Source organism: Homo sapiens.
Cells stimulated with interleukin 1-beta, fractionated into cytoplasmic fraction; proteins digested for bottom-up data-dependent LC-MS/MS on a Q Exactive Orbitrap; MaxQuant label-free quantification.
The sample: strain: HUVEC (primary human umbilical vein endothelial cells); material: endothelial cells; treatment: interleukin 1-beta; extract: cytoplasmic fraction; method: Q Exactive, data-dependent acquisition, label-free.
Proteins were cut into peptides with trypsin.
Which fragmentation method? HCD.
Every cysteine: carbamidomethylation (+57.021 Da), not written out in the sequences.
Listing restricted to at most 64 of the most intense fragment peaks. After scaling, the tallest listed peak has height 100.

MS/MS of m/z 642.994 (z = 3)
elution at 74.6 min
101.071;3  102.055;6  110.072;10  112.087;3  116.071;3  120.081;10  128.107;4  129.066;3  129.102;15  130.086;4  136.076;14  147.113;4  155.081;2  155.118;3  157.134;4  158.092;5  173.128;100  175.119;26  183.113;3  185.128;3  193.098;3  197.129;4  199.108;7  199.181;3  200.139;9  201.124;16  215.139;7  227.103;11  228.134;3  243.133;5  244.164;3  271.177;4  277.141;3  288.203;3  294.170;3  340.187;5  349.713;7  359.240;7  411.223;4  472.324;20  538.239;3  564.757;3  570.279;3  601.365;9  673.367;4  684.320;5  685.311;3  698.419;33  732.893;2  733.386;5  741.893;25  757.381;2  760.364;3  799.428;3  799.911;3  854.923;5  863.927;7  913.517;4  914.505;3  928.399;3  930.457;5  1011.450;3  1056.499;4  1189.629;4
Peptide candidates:
* SLEDHRFENTPEIAIR	high
Chemical formula: C83H131N25O28
Intensity explained: 76%
Bond coverage: 12 of 15
Protein's organism: Homo sapiens
Residues the ladder does not order: S1-L2, E3-D4, F7-E8
Marked peaks:
101.071;3[?]  102.055;6[immonium E]  110.072;10[immonium H]  112.087;3[immonium R-NH3]  116.071;3[?]  120.081;10[immonium F]  128.107;4[?]  129.066;3[?]  129.102;15[?]  130.086;4[?]  136.076;14[?]  147.113;4[?]  155.081;2[?]  155.118;3[?]  157.134;4[int. IA-CO]  158.092;5[y1-NH3]  173.128;100[a2]  175.119;26[y1]  183.113;3[b2-H2O]  185.128;3[int. IA]  193.098;3[?]  197.129;4[?]  199.108;7[int. TP]  199.181;3[?]  200.139;9[?]  201.124;16[b2]  215.139;7[int. LE-CO]  227.103;11[int. PE]  228.134;3[?]  243.133;5[int. LE]  244.164;3[?]  271.177;4[y2-NH3]  277.141;3[?]  288.203;3[y2]  294.170;3[int. HR]  340.187;5[int. PEI]  349.713;7[y6 2+]  359.240;7[y3]  411.223;4[int. PEIA]  472.324;20[y4]  538.239;3[int. EDHR]  564.757;3[b9 2+]  570.279;3[int. HRFE]  601.365;9[y5]  673.367;4[y11 2+]  684.320;5[?]  685.311;3[?]  698.419;33[y6]  732.893;2[y12-H2O 2+]  733.386;5[y12-NH3 2+]  741.893;25[y12 2+]  757.381;2[?]  760.364;3[?]  799.428;3[?]  799.911;3[?]  854.923;5[y14-H2O 2+]  863.927;7[y14 2+]  913.517;4[y8]  914.505;3[?]  928.399;3[?]  930.457;5[?]  1011.450;3[?]  1056.499;4[?]  1189.629;4[y10]